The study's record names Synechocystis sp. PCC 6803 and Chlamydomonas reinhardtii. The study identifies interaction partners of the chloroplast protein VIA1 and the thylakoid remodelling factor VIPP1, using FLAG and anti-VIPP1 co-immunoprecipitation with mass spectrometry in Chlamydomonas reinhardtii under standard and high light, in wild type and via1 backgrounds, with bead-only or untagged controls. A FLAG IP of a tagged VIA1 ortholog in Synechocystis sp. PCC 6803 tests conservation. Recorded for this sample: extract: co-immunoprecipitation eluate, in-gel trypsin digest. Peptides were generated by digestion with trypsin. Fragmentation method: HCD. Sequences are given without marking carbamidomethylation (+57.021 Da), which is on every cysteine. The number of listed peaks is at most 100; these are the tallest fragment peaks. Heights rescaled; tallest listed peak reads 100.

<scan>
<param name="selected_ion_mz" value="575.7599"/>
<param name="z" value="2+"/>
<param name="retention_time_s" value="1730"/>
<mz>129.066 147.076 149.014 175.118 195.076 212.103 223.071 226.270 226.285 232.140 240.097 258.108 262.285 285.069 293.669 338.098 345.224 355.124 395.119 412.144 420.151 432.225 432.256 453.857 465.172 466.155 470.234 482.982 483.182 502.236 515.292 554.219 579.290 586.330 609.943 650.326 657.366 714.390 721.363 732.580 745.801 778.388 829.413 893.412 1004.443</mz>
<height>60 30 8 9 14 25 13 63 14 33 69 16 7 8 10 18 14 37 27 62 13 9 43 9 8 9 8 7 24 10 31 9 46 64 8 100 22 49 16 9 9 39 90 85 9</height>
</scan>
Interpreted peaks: 175.118 is y(1); 232.140 is y(2); 345.224 is y(3); 432.256 is y(4); 579.290 is y(5); 650.326 is y(6); 721.363 is y(7); 778.388 is y(8); 893.412 is y(9); 258.108 is b(2); 515.292 is y(5)-CH4SO; 586.330 is y(6)-CH4SO; 657.366 is y(7)-CH4SO; 714.390 is y(8)-CH4SO; 829.413 is y(9)-CH4SO; 1004.443 is y(10)-NH3; 502.236 is y(10)-H2O++; 240.097 is b(2)-H2O; 355.124 is b(3)-H2O; 412.144 is b(4)-H2O; 483.182 is b(5)-H2O; 554.219 is b(6)-H2O; 129.066 is internal GA
Best candidate: EQDGAAM[Oxidation]SLGR (confidence 0.99)
Monoisotopic mass: 1149.5084 Da
Error: -2.8 ppm
Matched intensity: 74%
Backbone bonds with an ion: 9 of 10
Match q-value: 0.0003
Observed mass: 1149.505 Da